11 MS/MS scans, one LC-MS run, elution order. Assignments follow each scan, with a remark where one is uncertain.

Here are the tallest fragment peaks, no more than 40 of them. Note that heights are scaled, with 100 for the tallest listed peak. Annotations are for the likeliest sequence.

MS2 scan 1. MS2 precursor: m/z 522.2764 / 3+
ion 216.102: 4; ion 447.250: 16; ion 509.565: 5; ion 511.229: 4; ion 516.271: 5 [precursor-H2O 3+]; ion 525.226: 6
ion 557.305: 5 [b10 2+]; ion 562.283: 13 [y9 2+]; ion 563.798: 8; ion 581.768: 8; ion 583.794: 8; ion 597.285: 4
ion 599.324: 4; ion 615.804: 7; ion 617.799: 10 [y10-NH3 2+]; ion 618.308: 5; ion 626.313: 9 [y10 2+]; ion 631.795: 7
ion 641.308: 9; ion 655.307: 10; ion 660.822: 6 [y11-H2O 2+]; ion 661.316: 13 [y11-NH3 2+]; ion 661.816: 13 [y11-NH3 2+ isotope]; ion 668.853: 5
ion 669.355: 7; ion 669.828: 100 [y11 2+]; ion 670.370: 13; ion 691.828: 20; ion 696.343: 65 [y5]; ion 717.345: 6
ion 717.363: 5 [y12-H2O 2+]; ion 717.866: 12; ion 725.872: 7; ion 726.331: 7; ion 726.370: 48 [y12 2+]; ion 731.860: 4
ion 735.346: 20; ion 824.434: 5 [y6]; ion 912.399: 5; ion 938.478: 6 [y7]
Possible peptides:
  ILSQNANKPFNYR (99%)
Modifications: none
Calculated monoisotopic mass: 1563.8158 Da
Intensity explained: 59%
Bonds covered: 8 of 12

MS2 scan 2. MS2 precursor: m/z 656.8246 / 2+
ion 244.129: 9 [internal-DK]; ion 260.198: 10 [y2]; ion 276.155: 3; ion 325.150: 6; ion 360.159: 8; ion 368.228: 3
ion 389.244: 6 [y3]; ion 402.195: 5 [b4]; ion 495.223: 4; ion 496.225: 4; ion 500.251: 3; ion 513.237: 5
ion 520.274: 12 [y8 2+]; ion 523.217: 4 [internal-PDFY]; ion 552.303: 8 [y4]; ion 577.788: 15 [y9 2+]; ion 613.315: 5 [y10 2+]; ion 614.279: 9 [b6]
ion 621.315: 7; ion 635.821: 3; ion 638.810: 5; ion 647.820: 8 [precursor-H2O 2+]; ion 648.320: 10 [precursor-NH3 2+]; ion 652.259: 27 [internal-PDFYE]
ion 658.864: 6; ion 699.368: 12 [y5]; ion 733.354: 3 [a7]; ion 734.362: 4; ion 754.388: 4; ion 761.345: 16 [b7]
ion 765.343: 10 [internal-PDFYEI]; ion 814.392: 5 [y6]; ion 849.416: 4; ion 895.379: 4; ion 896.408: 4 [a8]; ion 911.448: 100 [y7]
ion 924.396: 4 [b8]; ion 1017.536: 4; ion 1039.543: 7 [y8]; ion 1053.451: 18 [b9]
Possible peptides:
  SADKPDFYEIK (99%)
Modifications: none
Calculated monoisotopic mass: 1311.6347 Da
Intensity explained: 80%
Bonds covered: 9 of 10

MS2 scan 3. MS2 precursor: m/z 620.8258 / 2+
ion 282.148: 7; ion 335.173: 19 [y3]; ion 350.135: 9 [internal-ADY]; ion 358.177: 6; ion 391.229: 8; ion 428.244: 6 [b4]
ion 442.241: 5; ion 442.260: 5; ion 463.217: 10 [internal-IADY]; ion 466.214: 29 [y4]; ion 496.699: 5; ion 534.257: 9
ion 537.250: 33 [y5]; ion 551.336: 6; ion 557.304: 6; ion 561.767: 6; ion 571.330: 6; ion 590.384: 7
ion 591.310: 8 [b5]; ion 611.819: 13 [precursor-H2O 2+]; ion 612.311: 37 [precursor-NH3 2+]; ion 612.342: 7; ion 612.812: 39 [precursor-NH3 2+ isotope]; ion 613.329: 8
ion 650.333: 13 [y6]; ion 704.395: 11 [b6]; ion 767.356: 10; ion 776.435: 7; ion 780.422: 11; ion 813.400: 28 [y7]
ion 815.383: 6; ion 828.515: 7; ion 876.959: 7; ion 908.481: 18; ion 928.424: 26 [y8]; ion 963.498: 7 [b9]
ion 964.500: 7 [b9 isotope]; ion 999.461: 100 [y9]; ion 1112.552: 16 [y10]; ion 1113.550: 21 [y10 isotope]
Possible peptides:
  KIADYIAMGMK (50%)
  KLADYIAMGMK (50%)

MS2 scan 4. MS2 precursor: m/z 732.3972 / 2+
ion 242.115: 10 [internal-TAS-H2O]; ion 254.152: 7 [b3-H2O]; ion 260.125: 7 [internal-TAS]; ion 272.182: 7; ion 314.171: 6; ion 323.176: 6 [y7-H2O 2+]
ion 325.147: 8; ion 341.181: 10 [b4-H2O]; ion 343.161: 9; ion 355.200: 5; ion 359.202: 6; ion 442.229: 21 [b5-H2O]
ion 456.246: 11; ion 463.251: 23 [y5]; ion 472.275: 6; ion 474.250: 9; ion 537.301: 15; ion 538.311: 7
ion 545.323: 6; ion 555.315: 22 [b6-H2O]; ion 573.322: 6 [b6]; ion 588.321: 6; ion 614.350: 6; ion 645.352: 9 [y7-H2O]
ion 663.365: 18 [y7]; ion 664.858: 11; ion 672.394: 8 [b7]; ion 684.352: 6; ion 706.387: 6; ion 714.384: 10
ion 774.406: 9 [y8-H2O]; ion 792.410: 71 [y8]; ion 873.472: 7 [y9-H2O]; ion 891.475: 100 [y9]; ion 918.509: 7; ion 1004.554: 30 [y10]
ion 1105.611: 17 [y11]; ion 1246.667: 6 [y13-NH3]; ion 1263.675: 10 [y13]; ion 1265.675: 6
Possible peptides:
  VTASTIVETVSATGK (99%)
Modifications: none
Calculated monoisotopic mass: 1462.7879 Da
Intensity explained: 72%
Bonds covered: 7 of 14

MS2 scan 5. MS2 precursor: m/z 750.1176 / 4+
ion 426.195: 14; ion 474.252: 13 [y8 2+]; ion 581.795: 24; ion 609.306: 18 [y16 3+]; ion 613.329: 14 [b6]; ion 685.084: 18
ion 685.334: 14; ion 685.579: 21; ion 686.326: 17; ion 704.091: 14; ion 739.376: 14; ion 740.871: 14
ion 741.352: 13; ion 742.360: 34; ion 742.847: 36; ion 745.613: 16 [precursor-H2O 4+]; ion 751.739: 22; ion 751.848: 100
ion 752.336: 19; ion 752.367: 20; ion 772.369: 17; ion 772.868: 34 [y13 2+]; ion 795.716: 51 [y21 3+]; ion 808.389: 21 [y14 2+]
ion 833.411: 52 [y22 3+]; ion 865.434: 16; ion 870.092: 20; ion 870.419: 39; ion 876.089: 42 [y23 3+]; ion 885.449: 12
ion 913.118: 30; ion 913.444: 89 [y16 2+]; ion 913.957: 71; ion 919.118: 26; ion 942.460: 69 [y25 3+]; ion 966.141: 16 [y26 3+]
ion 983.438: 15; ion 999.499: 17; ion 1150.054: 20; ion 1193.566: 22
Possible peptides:
  TAAQQISDNDKPLAYGYVDDRDVLMAK (90%)
Modifications: none
Calculated monoisotopic mass: 2996.4550 Da
Intensity explained: 38%
Bonds covered: 9 of 26

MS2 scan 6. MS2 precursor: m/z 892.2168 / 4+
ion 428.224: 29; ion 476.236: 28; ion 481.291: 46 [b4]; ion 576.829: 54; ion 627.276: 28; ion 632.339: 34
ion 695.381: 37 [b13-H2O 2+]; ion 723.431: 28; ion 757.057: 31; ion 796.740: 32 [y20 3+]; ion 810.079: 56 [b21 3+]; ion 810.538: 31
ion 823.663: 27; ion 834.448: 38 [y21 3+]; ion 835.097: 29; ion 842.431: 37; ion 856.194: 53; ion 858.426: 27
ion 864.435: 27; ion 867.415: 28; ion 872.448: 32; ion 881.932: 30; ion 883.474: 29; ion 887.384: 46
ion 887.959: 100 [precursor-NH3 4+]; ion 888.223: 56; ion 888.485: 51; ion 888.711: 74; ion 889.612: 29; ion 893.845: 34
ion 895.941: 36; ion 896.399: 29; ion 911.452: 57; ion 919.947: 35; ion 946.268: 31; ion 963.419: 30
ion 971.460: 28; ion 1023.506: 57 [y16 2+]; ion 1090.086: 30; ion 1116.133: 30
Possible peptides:
  IRPNIQLDDITAGIHNNYELHLEQVEQHKK (60%)
  another sequence or form (40%)

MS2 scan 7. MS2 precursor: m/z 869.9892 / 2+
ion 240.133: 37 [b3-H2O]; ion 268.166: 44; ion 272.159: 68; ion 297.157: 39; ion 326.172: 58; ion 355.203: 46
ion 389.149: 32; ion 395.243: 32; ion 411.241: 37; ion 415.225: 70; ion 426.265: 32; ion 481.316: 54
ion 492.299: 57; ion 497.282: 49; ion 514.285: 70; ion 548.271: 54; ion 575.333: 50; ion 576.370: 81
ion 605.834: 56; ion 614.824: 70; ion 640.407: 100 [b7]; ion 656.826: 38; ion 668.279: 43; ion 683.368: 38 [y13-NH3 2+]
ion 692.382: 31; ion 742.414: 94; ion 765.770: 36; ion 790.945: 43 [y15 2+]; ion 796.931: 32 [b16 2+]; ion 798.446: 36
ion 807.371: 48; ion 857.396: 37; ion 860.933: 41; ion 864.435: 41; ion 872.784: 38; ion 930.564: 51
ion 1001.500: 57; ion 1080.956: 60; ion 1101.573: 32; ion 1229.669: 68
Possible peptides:
  GTVVGLIVHATDITQSK (60%)
  another sequence or form (40%)

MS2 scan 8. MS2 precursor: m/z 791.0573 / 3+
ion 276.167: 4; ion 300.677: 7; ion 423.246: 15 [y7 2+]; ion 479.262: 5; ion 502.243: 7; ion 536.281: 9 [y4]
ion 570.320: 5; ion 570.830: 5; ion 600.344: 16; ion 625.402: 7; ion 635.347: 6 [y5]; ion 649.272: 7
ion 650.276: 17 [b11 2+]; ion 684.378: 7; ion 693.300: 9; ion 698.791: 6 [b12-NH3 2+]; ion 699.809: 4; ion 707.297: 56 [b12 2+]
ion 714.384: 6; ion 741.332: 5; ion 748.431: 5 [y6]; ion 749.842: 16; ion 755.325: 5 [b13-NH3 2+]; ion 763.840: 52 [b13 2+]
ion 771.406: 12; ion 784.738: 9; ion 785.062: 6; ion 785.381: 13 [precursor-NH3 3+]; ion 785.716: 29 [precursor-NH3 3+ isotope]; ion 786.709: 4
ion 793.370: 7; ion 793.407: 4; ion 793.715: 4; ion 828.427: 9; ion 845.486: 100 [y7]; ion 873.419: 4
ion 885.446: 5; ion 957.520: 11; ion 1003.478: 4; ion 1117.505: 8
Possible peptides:
  DTAHFHQFSNNNIPLVFVDR (90%)
Modifications: none
Calculated monoisotopic mass: 2370.1505 Da
Intensity explained: 62%
Bonds covered: 6 of 19

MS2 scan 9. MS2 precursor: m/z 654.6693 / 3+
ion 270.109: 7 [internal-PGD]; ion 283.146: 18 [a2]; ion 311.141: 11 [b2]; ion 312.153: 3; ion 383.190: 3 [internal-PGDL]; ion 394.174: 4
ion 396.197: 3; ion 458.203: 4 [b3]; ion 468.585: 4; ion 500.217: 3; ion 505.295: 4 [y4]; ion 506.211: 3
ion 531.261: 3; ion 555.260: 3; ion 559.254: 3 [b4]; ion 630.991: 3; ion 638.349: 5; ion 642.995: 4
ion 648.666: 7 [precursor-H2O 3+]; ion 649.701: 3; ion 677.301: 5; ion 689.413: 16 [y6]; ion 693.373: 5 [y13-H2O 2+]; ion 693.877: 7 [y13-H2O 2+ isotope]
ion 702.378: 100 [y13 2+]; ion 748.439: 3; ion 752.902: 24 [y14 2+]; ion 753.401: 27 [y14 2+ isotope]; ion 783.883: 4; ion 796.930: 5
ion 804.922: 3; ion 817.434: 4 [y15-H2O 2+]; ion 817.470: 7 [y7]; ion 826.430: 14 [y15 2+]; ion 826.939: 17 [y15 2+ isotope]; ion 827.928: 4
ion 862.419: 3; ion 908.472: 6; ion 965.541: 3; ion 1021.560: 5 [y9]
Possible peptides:
  FYFTPGDLGFQAIETKK (90%)
Modifications: none
Calculated monoisotopic mass: 1960.9935 Da
Intensity explained: 78%
Bonds covered: 7 of 16

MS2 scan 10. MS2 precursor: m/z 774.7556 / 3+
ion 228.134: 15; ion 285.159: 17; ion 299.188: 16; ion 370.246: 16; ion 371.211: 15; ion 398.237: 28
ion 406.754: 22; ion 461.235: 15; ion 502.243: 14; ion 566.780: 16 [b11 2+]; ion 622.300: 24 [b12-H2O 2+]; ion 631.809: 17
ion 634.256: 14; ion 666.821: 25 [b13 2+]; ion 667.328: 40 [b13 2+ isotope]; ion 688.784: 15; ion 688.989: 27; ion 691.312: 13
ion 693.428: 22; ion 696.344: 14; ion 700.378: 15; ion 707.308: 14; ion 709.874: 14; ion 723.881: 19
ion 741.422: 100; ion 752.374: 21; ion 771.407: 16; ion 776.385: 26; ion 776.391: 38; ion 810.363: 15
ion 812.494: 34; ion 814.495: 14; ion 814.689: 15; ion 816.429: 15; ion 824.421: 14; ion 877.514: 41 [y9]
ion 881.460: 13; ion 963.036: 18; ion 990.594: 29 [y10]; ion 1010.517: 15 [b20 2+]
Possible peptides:
  QKGAAEFEAISEALGGSLIFVGK (60%)
  another sequence or form (40%)

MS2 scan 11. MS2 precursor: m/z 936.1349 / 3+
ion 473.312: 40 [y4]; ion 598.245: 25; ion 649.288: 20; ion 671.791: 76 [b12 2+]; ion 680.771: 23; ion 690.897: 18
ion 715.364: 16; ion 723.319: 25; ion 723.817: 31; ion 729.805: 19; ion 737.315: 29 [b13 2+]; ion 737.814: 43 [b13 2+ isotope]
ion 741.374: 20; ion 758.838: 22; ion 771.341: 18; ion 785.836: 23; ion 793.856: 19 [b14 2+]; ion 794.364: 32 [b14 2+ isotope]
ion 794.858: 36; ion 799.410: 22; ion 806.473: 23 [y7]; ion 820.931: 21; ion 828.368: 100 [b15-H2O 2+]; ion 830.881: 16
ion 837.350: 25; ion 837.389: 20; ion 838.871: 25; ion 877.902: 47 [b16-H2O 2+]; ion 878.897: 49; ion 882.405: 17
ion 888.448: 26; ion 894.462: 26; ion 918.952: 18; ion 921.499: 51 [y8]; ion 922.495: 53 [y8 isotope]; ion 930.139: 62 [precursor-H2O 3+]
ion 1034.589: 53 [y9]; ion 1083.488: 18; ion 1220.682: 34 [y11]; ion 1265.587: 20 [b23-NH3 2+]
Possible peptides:
  NIANMVVHSDM[Oxidation]NMLSVLDYAVNVLK (45%)
  NIANM[Oxidation]VVHSDMNMLSVLDYAVNVLK (35%)
  NIANMVVHSDMNM[Oxidation]LSVLDYAVNVLK (10%)

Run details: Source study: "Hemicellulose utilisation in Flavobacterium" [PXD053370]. Sample organism: Flavobacterium sp. F52. Cleaved with trypsin. Mass spectrometer used: Orbitrap Fusion.